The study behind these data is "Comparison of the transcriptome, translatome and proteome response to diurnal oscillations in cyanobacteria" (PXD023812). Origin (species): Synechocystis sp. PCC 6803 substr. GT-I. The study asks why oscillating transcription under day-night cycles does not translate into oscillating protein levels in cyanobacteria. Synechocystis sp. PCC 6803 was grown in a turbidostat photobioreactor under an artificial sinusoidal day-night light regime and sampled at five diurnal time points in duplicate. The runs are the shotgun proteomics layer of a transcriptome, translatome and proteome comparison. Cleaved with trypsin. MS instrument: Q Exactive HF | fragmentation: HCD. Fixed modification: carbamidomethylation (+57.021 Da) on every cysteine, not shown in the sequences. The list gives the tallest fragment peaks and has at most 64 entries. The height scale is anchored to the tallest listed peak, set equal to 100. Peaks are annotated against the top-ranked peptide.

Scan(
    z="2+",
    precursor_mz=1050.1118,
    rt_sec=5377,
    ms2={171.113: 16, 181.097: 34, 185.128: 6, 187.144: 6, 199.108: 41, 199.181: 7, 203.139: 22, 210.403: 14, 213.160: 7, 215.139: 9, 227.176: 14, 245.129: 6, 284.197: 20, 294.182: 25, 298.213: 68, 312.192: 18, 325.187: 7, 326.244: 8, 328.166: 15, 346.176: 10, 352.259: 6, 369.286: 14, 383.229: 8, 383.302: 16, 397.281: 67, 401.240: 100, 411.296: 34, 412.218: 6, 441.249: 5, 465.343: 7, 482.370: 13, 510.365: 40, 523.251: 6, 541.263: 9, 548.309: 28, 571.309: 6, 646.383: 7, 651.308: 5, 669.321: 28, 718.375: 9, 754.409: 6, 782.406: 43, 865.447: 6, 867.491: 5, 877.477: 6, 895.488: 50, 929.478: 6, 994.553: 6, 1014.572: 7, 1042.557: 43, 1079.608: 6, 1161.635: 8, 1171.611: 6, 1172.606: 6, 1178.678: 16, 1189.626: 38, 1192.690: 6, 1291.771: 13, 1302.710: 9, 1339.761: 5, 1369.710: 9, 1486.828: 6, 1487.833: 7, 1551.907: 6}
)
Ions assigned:
185.128 → y2-18
199.181 → a2
203.139 → y2
227.176 → b2
284.197 → internal ALV
294.182 → internal PTI-18
298.213 → b3
312.192 → internal PTI
325.187 → internal PGGI
328.166 → internal FPT-18
346.176 → internal FPT
383.229 → y4-18
383.302 → a4
397.281 → internal LALV
401.240 → y4
411.296 → b4
412.218 → internal PGGIS
482.370 → a5
510.365 → b5
541.263 → internal PGGISE
548.309 → y5
1178.678 → b12
1291.771 → b13
1551.907 → b15
Top hit: ILALVPGGISEQILFFPTIA
Estimated confidence: 90%
Could also be: nothing close
Modifications: none | Molecular formula: C102H163N21O26 | Theoretical neutral mass: 2098.2078 Da | Matched intensity: 52% | Bonds covered: 9 of 19 | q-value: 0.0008 | From protein: Slr0606 protein (slr0606, P74753) | Peptide ends: one end was not made by the enzyme | Order not fixed by the main ion series: P6-Q12, L14-F15, P17-T18, I19-A20